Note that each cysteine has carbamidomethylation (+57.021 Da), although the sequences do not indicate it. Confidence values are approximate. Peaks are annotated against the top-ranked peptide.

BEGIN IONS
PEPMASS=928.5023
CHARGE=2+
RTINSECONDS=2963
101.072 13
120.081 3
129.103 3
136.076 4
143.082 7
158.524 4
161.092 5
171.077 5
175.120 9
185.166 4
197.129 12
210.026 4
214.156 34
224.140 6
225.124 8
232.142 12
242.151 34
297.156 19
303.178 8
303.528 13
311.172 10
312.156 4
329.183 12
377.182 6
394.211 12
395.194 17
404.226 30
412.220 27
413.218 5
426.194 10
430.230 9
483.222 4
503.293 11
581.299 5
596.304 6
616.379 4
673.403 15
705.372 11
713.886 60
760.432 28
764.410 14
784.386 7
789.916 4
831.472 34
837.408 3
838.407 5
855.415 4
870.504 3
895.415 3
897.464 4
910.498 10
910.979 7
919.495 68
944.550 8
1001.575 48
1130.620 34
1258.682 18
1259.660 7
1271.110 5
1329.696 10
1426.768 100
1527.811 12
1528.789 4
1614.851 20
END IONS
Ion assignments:
175.12 → y1 +R
232.14 → y2 +G
303.18 → y3 +A
404.23 → y4 +T
503.29 → y5 +V
616.38 → y6 +L
673.40 → y7 +G
760.43 → y8 +S
831.47 → y9 +A
944.55 → y10 +L
1001.58 → y11 +G
1130.62 → y12 +E
1258.68 → y13 +Q
1329.70 → y14 +A
1426.77 → y15 +P
713.89 → y15++
1527.81 → y16 +T
764.41 → y16++
1614.85 → y17 +S
242.15 → b2 +QL
329.18 → b3 +S
430.23 → b4 +T
855.42 → b8
705.37 → y15-NH3++
224.14 → b2-H2O
225.12 → b2-NH3
311.17 → b3-H2O
312.16 → b3-NH3
412.22 → b4-H2O
581.30 → b6-NH3
837.41 → b8-H2O
838.41 → b8-NH3
895.42 → b9-NH3
101.07 → a1
214.16 → a2
919.50 → precursor-H2O++
297.16 → int PAQ
483.22 → int PAQEG
596.30 → int PAQEGL
Peptide candidates:
#1 QLSTPAQEGLASGLVTAGR: high
Formula: C78H134N24O28
Mass error: +5.4 ppm
Share of listed intensity explained: 82%
Cleavages seen: 17 of 18
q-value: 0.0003
Source protein: DUF2269 family protein (KB449_06420, A0ABT6TF45)
Location: 31-49
Stretches of unproven order: Q1-L2

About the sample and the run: Organism(s): Cohnella sp. Sample details: strain: 56 VKM B-36720; genome: JAZDQE000000000; material: culture supernatant (secretome); extract: in-gel tryptic digest. The digesting enzyme was trypsin. Instrument: Q Exactive HF (fragmentation by HCD).